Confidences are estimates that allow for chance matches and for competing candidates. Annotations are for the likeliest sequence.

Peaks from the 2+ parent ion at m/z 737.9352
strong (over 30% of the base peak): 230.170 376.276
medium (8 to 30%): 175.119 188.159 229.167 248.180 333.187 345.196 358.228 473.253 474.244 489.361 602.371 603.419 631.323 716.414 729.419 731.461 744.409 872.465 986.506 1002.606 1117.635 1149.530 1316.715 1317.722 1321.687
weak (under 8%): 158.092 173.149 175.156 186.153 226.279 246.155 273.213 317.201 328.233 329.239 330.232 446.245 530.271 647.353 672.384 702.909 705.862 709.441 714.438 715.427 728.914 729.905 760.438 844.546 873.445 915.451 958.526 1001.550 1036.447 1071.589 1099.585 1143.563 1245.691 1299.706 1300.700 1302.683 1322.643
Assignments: 230.170 -> whole tag; 376.276 -> y1; 473.253 -> b2; 986.506 -> b7; 716.414 -> a5; 631.323 -> b4; 358.228 -> b1; 729.419 -> parent-NH3^2+; 1002.606 -> y7; 744.409 -> b5; 872.465 -> b6; 731.461 -> y4; 1117.635 -> y8; 489.361 -> y2; 330.232 -> a1; 1099.585 -> b8; 714.438 -> y4-NH3; 844.546 -> y5; 530.271 -> b3
Candidate peptides:
  [TMT6plex]-QDGTIQNLK[TMT6plex] (high)
Modified residues: a TMT 6/10/11-plex tag on the N-terminus and a TMT 6/10/11-plex tag on K9; Molecular formula: C58[13C]8H113N15[15N]2O20; Share of listed intensity explained: 48%; Backbone bonds with an ion: 8 of 8; From protein: Myomegalin (PDE4DIP, Q5VU43); Residues: 279-287; Protein's organism: Homo sapiens; Residues whose order the peaks leave open: none

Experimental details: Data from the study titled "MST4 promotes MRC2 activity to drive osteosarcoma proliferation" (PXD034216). The sample was prepared from Homo sapiens. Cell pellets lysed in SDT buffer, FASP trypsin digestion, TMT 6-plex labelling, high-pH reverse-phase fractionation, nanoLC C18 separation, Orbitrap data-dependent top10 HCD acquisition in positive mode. Enzyme used for proteolysis: trypsin. Instrument = Orbitrap Fusion; fragmentation = HCD.